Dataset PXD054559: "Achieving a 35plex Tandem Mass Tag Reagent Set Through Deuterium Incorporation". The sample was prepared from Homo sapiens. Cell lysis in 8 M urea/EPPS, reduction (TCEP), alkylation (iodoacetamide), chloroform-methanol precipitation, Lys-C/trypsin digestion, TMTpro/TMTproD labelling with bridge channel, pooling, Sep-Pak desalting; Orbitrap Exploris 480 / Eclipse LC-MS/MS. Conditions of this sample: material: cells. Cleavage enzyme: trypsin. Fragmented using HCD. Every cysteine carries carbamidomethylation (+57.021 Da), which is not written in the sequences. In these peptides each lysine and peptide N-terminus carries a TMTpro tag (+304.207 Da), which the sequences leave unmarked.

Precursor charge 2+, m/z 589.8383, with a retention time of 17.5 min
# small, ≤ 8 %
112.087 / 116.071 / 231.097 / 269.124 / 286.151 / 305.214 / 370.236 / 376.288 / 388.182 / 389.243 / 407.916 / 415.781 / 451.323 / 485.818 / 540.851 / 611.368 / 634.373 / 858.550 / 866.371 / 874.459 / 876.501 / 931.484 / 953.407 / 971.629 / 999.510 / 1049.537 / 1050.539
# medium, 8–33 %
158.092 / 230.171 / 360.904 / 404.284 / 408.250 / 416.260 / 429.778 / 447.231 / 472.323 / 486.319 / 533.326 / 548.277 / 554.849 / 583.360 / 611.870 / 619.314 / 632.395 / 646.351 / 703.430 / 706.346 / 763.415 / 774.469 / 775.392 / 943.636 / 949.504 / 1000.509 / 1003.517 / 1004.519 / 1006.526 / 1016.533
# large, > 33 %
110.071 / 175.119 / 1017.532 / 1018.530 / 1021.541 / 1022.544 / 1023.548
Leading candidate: VETEIQR [0.65]; alternatively VEVAATER [0.10]; alternatively something else [0.25]
Measured neutral mass: 1177.662 Da
Interpreted peaks for the leading candidate: 175.119 y1, 416.260 y3, 646.351 y5, 775.392 y6, 404.284 b1, 533.326 b2, 634.373 b3, 763.415 b4, 876.501 b5, 158.092 y1-NH3, 286.151 y2-NH3, 376.288 a1, 112.087 imm. R-NH3, 305.214 tag ion